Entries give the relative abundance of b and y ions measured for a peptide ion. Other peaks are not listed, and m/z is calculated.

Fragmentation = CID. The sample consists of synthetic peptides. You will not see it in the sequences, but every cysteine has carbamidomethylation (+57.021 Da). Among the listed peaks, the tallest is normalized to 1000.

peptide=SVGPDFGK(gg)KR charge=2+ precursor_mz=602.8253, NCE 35
```
• 175.119 10 <y1>
• 303.214 20 <y2>
• 375.224 90 <y5++>
• 432.738 20 <y6++>
• 456.209 40 <b5>
• 481.264 200 <y7++>
• 509.775 1000 <y8++>
• 545.352 40 <y3>
• 559.309 40 <y9++>
• 749.442 170 <y5>
• 864.469 10 <y6>
• 902.437 10 <b8>
• 961.521 30 <y7>
• 1018.543 60 <y8>
• 1030.532 20 <b9>
```

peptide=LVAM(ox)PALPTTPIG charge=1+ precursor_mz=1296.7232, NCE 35
```
• 431.232 20 <b4>
• 585.324 480 <y6>
• 599.322 80 <b6>
• 698.408 150 <y7>
• 712.406 820 <b7>
• 809.459 30 <b8>
• 866.498 400 <y9>
• 910.507 90 <b9>
• 1011.554 1000 <b10>
• 1013.534 120 <y10>
• 1084.571 130 <y11>
• 1108.607 10 <b11>
• 1221.691 360 <b12>
```

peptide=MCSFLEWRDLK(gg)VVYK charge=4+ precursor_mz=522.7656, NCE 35
```
• 254.660 20 <y4++>
• 288.516 30 <y6+++>
• 292.078 130 <b2>
• 310.176 240 <y2>
• 375.729 160 <y5++>
• 379.110 60 <b3>
• 409.245 330 <y3>
• 432.271 350 <y6++>
• 440.919 270 <y9+++>
• 483.933 70 <y10+++>
• 489.785 50 <y7++>
• 508.313 1000 <y4>
• 526.179 40 <b4>
• 527.583 40 <b11+++>
• 560.606 70 <b12+++>
• 567.835 170 <y8++>
• 570.651 40 <y12+++>
• 593.629 160 <b13+++>
• 599.661 310 <y13+++>
• 613.260 400 <b9++>
• 639.263 210 <b5>
• 647.983 150 <b14+++>
• 653.005 870 <y14+++>
• 660.875 690 <y9++>
• 669.802 290 <b10++>
• 725.396 810 <y10++>
• 750.451 50 <y5>
• 768.305 70 <b6>
• 781.938 270 <y11++>
• 790.871 70 <b11++>
• 840.405 40 <b12++>
• 855.472 40 <y12++>
• 898.988 10 <y13++>
• 1110.486 10 <b8>
```